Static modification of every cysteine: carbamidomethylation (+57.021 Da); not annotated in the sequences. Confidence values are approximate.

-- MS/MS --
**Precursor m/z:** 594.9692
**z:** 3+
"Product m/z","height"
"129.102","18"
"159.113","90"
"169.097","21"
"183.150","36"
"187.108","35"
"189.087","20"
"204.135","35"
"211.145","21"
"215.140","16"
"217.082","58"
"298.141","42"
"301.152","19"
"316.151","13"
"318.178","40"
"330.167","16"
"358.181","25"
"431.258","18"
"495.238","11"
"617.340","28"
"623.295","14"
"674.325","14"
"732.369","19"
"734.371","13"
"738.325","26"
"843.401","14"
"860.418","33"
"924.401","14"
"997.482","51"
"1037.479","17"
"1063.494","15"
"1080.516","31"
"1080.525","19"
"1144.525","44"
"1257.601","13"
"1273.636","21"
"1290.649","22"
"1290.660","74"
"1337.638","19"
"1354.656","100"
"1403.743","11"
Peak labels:
ion	m/z
y1-H2O	129.102
a2	159.113
b2-H2O	169.097
internal LP-CO	183.150
b2	187.108
internal SE-CO	189.087
y2	204.135
internal LP	211.145
internal SE	217.082
b3-H2O	298.141
y3-NH3	301.152
b3	316.151
y3	318.178
internal SEL	330.167
y6-NH3 2+	358.181
y4	431.258
internal PIM[Oxidation]H	495.238
y5	617.340
internal PIM[Oxidation]HQ	623.295
y6	732.369
y12 2+	734.371
internal PIM[Oxidation]HQD	738.325
y7-NH3	843.401
y7	860.418
y8	997.482
y9-CH4SO	1080.525
y9	1144.525
y10	1257.601
y11-CH4SO	1290.660
y11-NH3	1337.638
y11	1354.656
y12-CH4SO	1403.743
Assignment: VSELPIM[Oxidation]HQDWLNGK
How sure: very high, 98%
PTMs: oxidation on M7; Mass error: +4.9 ppm; Intensity explained: 87%; Bond coverage: 12 of 14; Neutral mass: 1781.886 Da

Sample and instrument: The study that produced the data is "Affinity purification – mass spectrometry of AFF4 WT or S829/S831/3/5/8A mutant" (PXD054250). The sample comes from Homo sapiens. Experimental condition: strain: HEK293T; material: cells; treatment: insulin; dose: 100 nM; time: 30 min; extract: anti-FLAG immunoprecipitation. Proteins were digested with trypsin. Instrument used: Orbitrap Fusion Lumos. Processing: isotope clusters collapsed and converted to charge 1; other peaks left as measured.